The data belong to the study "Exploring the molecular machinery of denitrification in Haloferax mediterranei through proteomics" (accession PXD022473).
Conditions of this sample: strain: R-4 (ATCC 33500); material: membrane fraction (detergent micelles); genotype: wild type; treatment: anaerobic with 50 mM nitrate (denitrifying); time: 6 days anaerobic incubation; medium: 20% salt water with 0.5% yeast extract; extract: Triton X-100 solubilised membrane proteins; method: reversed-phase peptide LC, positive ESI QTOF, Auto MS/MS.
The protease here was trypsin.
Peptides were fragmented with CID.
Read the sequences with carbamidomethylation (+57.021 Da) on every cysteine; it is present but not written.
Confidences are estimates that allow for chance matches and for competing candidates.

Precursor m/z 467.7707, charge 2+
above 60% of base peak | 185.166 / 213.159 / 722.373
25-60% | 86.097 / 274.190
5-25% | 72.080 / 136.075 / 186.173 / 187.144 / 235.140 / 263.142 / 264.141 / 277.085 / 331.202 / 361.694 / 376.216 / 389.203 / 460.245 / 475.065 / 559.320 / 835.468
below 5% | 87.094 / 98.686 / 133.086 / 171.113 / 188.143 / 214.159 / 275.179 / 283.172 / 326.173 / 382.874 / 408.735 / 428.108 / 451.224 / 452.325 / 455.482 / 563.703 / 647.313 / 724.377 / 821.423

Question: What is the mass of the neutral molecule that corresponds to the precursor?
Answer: Mass (neutral) 933.527 Da, computed as (m/z − 1.00728) × 2.

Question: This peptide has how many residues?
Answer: 8 amino acid residues.

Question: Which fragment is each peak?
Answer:
ion	m/z
y2	274.190
y4	460.245
y5	559.320
y6	722.373
y6(2+)	361.694
y7	835.468
b2	213.159
b3	376.216
a2	185.166
VA internal	171.113
imm(V)	72.080
imm(L/I)	86.097
imm(Y)	136.075

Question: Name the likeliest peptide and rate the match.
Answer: {"VLYVADVR": 0.99}

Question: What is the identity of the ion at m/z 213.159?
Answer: At m/z 213.159: b2, corresponding to the first 2 residues (VL), charge 1+.

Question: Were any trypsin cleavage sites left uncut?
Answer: The peptide contains none.

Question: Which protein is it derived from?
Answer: Stress response protein (usp, I3R3W1), residues 35 to 42.

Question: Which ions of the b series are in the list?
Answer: b2 and b3.